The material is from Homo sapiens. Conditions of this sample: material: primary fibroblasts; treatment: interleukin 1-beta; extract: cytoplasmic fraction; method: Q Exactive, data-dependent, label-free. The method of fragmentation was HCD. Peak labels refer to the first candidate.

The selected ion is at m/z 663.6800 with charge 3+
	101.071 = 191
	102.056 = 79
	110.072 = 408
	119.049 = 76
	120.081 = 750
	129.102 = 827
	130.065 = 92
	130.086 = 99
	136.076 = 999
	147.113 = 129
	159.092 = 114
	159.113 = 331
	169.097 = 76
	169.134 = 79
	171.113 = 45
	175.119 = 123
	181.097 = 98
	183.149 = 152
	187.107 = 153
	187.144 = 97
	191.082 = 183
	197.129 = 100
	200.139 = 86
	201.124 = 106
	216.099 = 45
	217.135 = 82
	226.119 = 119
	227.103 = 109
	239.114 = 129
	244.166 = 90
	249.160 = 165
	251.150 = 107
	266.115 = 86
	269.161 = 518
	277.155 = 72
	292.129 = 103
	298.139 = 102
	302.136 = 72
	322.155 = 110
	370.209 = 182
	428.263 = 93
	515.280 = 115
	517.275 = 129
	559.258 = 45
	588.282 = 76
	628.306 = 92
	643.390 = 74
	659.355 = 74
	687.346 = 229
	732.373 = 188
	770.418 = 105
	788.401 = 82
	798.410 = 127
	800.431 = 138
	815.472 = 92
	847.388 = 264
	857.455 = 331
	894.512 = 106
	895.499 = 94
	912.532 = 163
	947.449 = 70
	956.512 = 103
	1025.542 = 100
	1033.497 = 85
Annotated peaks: y2+ +HL at 269.161, y3+ +T at 370.209, y4+ +F at 517.275, y6+ +SQ at 732.373, y7+ +D at 847.388, y9+ +SV at 1033.497, b5+ at 588.282, b6+ +V at 687.346, b7+ +L at 800.431, b8+ +G at 857.455, b9+ +V at 956.512, y2-H2O+ at 251.150, y5-NH3+ at 628.306, b10-H2O+ at 1025.542, a6+ at 659.355, internal SVD at 302.136, imm. Q at 101.071, imm. E at 102.056, imm. H at 110.072, imm. F at 120.081
Possible peptides:
1. KLGC[Carbamidomethyl]EVLGVSVDSQFTHL: good
Calculated mass: 1988.0037 Da
Explained intensity: 39%
Source protein: Peroxiredoxin-2 (PRDX2, P32119)
Protein positions: 67-84
Measured neutral mass: 1988.018 Da
Order not fixed by the main ion series: K1-E5, S10-V11, S13-Q14, H17-L18